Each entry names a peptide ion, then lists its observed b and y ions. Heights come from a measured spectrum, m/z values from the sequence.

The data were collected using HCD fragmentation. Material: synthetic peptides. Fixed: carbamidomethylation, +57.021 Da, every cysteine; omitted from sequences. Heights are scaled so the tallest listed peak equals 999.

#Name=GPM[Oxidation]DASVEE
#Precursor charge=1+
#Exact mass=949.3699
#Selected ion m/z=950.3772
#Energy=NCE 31
m/z intensidad asignación
155.081 100 b2
277.103 60 y2
302.117 260 b3
417.144 999 b4
463.203 60 y4
488.181 829 b5
575.213 390 b6
674.281 290 b7
803.324 150 b8

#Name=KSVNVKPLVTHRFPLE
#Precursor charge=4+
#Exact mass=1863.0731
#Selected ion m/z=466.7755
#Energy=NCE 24
m/z intensidad asignación
148.060 999 y1
358.197 83 y3
399.716 166 y6^2
403.564 166 y10^3
453.945 166 b12^3
483.311 166 b9^2
502.968 333 b13^3
505.266 83 y4
528.314 333 b5
535.319 166 b14^3
573.014 916 b15^3
579.333 666 y15^3
604.843 999 y10^2

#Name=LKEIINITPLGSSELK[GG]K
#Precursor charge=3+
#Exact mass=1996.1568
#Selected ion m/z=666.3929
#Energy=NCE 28
m/z intensidad asignación
147.113 140 y1
242.186 130 b2
356.224 120 b6^2
371.229 70 b3
389.251 140 y2
412.766 70 b7^2
463.289 220 b8^2
484.313 90 b4
488.277 30 y8^2
502.335 160 y3
511.816 60 b9^2
536.803 819 y9^2
587.327 160 y10^2
597.397 110 b5
631.377 90 y4
711.440 330 b6
718.409 180 y5
805.441 230 y6
824.524 400 b7
862.463 909 y7
925.572 380 b8
942.544 40 y16^2
975.547 180 y8
1072.600 999 y9
1173.647 60 y10

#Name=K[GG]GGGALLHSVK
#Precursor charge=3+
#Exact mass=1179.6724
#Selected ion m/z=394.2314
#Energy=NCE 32
m/z intensidad asignación
147.113 450 y1
235.640 320 y4^2
246.181 90 y2
292.182 160 y5^2
300.167 110 b2
333.213 440 y3
348.724 100 y6^2
357.188 110 b3
384.242 50 y7^2
412.753 110 y8^2
414.210 50 b4
424.741 60 b8^2
441.264 170 y9^2
469.775 380 y10^2
470.272 999 y4
485.247 230 b5
583.356 569 y5
598.331 190 b6
696.440 260 y6
711.415 100 b7
767.477 60 y7
824.499 60 y8
881.520 40 y9
938.542 130 y10

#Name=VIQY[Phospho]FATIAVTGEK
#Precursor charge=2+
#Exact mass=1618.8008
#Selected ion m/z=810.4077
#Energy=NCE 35
m/z intensidad asignación
147.113 250 y1
213.160 370 b2
333.177 280 y3
341.218 250 b3
434.225 999 y4
533.293 450 y5
584.248 90 b4
604.330 869 y6
717.414 340 y7
818.462 470 y8
889.499 450 y9
1036.567 340 y10
1279.597 260 y11

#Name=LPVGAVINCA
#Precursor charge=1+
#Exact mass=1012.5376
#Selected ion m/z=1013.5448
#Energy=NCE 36
m/z intensidad asignación
211.144 475 b2
250.086 350 y2
310.213 150 b3
364.129 150 y3
367.234 450 b4
438.271 999 b5
537.340 774 b6
650.424 50 b7

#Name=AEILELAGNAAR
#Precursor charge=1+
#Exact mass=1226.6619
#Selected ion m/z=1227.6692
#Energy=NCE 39
m/z intensidad asignación
175.119 589 y1
201.087 549 b2
246.156 110 y2
314.171 999 b3
317.193 100 y3
427.255 350 b4
431.236 70 y4
488.258 120 y5
556.298 330 b5
559.295 110 y6
669.382 90 b6
672.379 310 y7
740.419 20 b7
797.440 20 b8
801.421 50 y8
914.505 40 y9
982.520 30 b10
1027.589 150 y10